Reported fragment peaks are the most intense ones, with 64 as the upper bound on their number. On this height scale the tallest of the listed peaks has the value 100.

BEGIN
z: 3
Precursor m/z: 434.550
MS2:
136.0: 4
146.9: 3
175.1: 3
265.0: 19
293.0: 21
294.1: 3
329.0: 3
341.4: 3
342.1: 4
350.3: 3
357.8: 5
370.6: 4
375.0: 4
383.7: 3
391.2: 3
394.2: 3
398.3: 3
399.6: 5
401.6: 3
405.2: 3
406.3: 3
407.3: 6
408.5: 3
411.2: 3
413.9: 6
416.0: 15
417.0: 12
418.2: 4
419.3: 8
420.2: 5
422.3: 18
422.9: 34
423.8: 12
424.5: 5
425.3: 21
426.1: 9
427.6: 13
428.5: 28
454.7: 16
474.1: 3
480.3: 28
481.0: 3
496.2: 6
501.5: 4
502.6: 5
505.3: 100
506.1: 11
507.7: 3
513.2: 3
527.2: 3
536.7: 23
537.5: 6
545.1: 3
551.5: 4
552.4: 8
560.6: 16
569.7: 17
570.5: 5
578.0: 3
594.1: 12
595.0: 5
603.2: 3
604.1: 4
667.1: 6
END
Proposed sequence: YETPAHIDIDK, probability 99%
Mods: none
Formula: C58H88N14O20
Explained intensity: 29%
Bonds covered: 2 of 10
Species: Ceratopteris richardii
Matched peaks: 505.3 -> y9++, 293.0 -> b2, 265.0 -> a2, 569.7 -> y10++ or b10-H2O++, 454.7 -> y8++, 394.2 -> b3

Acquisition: Origin (species): Ceratopteris richardii. Sample conditions: run type: fraction series; material: frond extract; extract: native extract, size exclusion chromatography. Peptides were produced with trypsin as the protease. Mass spectrometer used: Orbitrap Fusion. Expect fragment mass errors of up to 0.5 m/z.